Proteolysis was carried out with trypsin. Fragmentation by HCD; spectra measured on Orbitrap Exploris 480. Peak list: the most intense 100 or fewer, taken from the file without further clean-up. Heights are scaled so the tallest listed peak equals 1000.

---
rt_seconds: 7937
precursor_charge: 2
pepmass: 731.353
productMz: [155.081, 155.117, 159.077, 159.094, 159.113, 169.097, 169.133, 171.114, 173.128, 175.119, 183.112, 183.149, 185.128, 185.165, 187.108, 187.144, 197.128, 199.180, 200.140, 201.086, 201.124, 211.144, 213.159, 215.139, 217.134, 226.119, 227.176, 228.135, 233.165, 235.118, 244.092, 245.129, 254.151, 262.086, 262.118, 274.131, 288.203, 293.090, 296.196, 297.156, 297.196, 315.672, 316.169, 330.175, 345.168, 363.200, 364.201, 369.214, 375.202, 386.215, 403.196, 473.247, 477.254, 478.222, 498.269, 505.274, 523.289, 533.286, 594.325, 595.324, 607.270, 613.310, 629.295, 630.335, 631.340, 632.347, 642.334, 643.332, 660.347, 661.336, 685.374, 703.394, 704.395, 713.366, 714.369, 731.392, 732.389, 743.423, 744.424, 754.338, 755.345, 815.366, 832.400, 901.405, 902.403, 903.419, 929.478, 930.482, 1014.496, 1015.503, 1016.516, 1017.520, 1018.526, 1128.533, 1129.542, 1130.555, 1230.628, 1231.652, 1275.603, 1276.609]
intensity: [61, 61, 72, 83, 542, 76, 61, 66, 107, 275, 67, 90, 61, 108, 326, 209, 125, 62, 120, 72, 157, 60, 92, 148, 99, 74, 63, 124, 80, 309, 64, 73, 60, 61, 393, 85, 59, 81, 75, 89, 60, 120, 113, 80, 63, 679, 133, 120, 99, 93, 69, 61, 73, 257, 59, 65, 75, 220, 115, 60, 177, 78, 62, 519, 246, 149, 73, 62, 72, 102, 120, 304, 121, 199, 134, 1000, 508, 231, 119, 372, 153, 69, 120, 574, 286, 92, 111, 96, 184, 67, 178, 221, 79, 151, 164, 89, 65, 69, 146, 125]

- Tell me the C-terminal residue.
  Arginine, i.e. R.

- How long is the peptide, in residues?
  12 residues in total.

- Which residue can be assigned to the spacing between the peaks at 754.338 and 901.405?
  Here the gap is 147.067, a match for phenylalanine (F) with its residue mass of 147.068.

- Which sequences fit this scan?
  SVFNLFFEN(deam)STR (0.99)

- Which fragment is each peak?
  159.11 a2
169.10 b2-H2O
175.12 y1
187.11 b2
363.20 y3
364.20 y3 13C
375.20 internal-FNL
478.22 y4
607.27 y5
629.30 y10-H2O++
754.34 y6
755.35 y6 13C
901.41 y7
902.40 y7 13C
1014.50 y8
1015.50 y8 13C
1128.53 y9
1129.54 y9 13C
1275.60 y10
1276.61 y10 13C

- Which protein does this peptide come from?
  Aspartate carbamoyltransferase catalytic subunit (pyrB, Q1LJR3), residues 60 to 71.

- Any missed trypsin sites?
  None.

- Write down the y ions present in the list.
  y1, y3, y4, y5, y6, y7, y8, y9 and y10.

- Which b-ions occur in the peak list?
  b2.